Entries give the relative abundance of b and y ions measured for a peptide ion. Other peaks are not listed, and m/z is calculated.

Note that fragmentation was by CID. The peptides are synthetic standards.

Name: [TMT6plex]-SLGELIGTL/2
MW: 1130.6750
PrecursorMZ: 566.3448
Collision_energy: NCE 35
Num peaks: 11
233.150 7 y2
290.171 35 y3
403.255 19 y4
430.286 2 b2
487.308 37 b3
516.339 12 y5
616.350 9 b4
729.434 37 b5
842.518 100 b6
899.540 21 b7
1000.588 9 b8

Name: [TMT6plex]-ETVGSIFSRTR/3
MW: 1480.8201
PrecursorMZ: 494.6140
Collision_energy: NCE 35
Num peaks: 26
175.119 24 y1
216.638 2 y3(2+)
260.154 7 y4(2+)
276.167 16 y2
333.688 25 y5(2+)
359.213 18 b1
390.230 15 y6(2+)
432.268 6 y3
433.746 8 y7(2+)
460.260 34 b2
462.257 14 y8(2+)
511.791 11 y9(2+)
519.300 21 y4
559.329 25 b3
562.315 53 y10(2+)
603.838 38 b9(2+)
616.350 45 b4
654.361 56 b10(2+)
666.368 31 y5
703.382 100 b5
779.452 2 y6
816.466 36 b6
866.484 1 y7
923.506 2 y8
963.535 4 b7
1050.567 1 b8

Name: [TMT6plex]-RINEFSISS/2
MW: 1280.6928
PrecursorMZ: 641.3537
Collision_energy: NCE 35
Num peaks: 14
193.082 2 y2
371.724 11 b4(2+)
386.271 4 b1
445.258 10 b5(2+)
488.774 62 b6(2+)
499.355 2 b2
540.266 2 y5
545.316 77 b7(2+)
588.832 100 b8(2+)
613.398 13 b3
742.441 7 b4
889.509 6 b5
976.541 16 b6
1089.625 12 b7

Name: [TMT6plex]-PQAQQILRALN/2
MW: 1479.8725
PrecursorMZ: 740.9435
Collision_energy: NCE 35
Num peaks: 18
327.223 1 b1
455.282 10 b2
473.283 4 y4
526.319 7 b3
582.856 40 b8(2+)
586.367 4 y5
618.375 50 b9(2+)
654.377 12 b4
674.917 100 b10(2+)
699.451 4 y6
782.436 16 b5
827.510 4 y7
895.520 17 b6
955.568 4 y8
1008.604 12 b7
1026.605 7 y9
1154.664 2 y10
1235.742 5 b9

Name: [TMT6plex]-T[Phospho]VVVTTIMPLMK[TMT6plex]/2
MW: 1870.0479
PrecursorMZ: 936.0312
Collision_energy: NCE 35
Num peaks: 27
376.276 25 y1
411.184 19 b1
507.316 11 y2
510.253 7 b2
531.816 1 y7(2+)
582.340 5 y8(2+)
609.321 35 b3
620.400 3 y3
631.874 3 y9(2+)
681.409 5 y10(2+)
708.389 38 b4
717.453 100 y4
730.943 4 y11(2+)
809.437 8 b5
848.494 75 y5
910.485 7 b6
961.578 23 y6
1023.569 7 b7
1062.625 26 y7
1154.609 27 b8
1163.673 51 y8
1251.662 1 b9
1262.741 43 y9
1361.810 26 y10
1364.746 3 b10
1460.878 23 y11
1495.787 4 b11

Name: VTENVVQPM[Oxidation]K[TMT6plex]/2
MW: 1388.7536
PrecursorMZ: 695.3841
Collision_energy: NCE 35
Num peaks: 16
376.276 10 y1
444.209 4 b4
523.311 6 y2
530.805 4 y7(2+)
543.277 21 b5
595.326 6 y8(2+)
620.364 100 y3
642.346 90 b6
645.850 1 y9(2+)
748.422 27 y4
770.404 38 b7
847.491 26 y5
867.457 4 b8
946.559 3 y6
1014.492 3 b9
1060.602 1 y7

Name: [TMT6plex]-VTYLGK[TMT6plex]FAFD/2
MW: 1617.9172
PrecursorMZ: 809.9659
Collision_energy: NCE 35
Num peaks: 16
329.239 22 b1
430.286 14 b2
560.860 44 b6(2+)
593.350 23 b3
634.394 29 b7(2+)
645.850 1 y9(2+)
669.913 66 b8(2+)
706.434 25 b4
743.447 100 b9(2+)
763.455 7 b5
856.477 6 y5
913.498 37 y6
1026.582 21 y7
1120.713 2 b6
1189.646 15 y8
1290.693 34 y9

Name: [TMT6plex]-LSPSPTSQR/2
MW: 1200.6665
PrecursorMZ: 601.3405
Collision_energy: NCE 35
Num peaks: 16
175.119 3 y1
303.178 2 y2
338.175 3 y6(2+)
386.701 1 y7(2+)
390.210 2 y3
430.286 42 b2
491.257 2 y4
527.339 4 b3
588.310 10 y5
614.371 27 b4
675.342 4 y6
711.424 1 b5
772.395 100 y7
812.472 16 b6
899.504 7 b7
1027.562 11 b8

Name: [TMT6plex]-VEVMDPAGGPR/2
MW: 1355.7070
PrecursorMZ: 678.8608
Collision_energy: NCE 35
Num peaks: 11
329.239 2 b1
458.281 5 b2
554.305 100 y6
557.350 3 b3
688.390 2 b4
800.372 1 y8
803.417 89 b5
899.440 3 y9
971.507 1 b7
1028.528 4 b8
1085.550 1 b9

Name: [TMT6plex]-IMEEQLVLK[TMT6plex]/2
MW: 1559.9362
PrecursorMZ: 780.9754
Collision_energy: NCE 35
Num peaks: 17
343.254 37 b1
376.276 81 y1
474.295 25 b2
489.360 100 y2
588.428 70 y3
603.337 57 b3
609.852 2 y8(2+)
701.512 46 y4
732.380 72 b4
829.571 38 y5
860.439 56 b5
958.613 41 y6
973.523 84 b6
1072.591 94 b7
1087.656 34 y7
1185.675 44 b8
1218.697 71 y8

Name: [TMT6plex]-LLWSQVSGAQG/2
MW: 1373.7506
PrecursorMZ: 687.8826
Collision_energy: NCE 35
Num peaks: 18
204.098 9 y2
275.135 2 y3
332.156 7 y4
343.254 11 b1
419.188 31 y5
456.338 22 b2
518.257 13 y6
642.418 57 b3
646.315 7 y7
729.450 9 b4
733.348 15 y8
857.508 24 b5
919.427 7 y9
956.577 100 b6
1032.511 7 y10
1043.609 43 b7
1100.630 13 b8
1171.667 67 b9